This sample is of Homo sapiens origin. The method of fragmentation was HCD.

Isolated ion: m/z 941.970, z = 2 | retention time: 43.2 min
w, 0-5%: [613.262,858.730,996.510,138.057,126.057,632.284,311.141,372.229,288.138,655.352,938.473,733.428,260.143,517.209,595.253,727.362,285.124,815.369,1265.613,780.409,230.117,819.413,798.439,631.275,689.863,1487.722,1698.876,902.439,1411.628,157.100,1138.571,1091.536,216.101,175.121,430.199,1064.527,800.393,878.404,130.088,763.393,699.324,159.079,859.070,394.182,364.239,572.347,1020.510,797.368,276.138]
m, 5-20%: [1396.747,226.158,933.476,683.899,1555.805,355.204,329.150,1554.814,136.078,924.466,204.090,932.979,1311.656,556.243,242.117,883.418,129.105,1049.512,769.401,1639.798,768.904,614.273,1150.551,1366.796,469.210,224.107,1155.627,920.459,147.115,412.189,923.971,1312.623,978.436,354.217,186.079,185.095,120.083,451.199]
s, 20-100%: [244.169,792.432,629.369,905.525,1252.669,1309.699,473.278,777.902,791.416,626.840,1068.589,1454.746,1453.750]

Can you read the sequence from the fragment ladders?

The precursor has m/z 941.970 and charge 2+, which gives a neutral mass of 1881.925 Da.

The y series is read from the C-terminus and starts from water plus a proton (19.018):
y1 147.115: +128.097 = K
y2 244.169: +97.054 = P
y3 372.229: +128.060 = Q
y4 473.278: +101.049 = T
y5 572.347: +99.069 = V
y6 629.369: +57.022 = G
y7 792.432: +163.063 = Y
y8 905.525: +113.093 = L/I
y9 1068.589: +163.064 = Y
y10 1155.627: +87.038 = S
y11 1252.669: +97.042 = P
y12 1309.699: +57.030 = G
y14 1453.750: +144.051 = a gap consistent with G + S
Mass difference, last y ion to MH+: 429.18 = a gap, not read here

For the b series, read from the N-terminus and start from a proton (1.007):
b2 185.095: +184.088 = a gap consistent with P + S
b3 242.117: +57.022 = G
b4 329.150: +87.033 = S
b5 430.199: +101.049 = T
b(n) 631.275: +201.076 = a gap consistent with N + S
b(n) 815.369: +184.094 = a gap consistent with P + S
b(n) 978.436: +163.067 = Y

Together the steps give (184.088 Da)GST(144.051 Da)GPSYLYGVTQPK, with each open stretch written as its mass. I and L are not distinguished.

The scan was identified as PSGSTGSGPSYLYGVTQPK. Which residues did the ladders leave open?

PS weighs 184.085, for the gap of 184.088.
GS weighs 144.053, for the gap of 144.051.
Calculated mass 1881.911 Da; observed 1881.925 Da.

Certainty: secure
Peak labels: y1-H2O 129.105; y1-NH3 130.088; immonium Y 136.078; y1 147.115; a2 157.100; int. TG 159.079; b2 185.095; b3-H2O 224.107; y2-H2O 226.158; int. TQ 230.117; b3 242.117; y2 244.169; b4-H2O 311.141; b4 329.150; y3-H2O 354.217; y3-NH3 355.204; y3 372.229; b5-H2O 412.189; b5 430.199; b6-H2O 469.210; y4 473.278; b7-H2O 556.243; y5 572.347; b8-H2O 613.262; y11²⁺ 626.840; y6 629.369; b8 631.275; y12²⁺ 655.352; y13-H2O²⁺ 689.863; y15-H2O²⁺ 768.904; y15-H2O²⁺ 13C 769.401; y15²⁺ 777.902; y7 792.432; b10 815.369; y8 905.525; b11 978.436; y9 1068.589; y10 1155.627; y11 1252.669; y12 1309.699; y14 1453.750; y14 13C 1454.746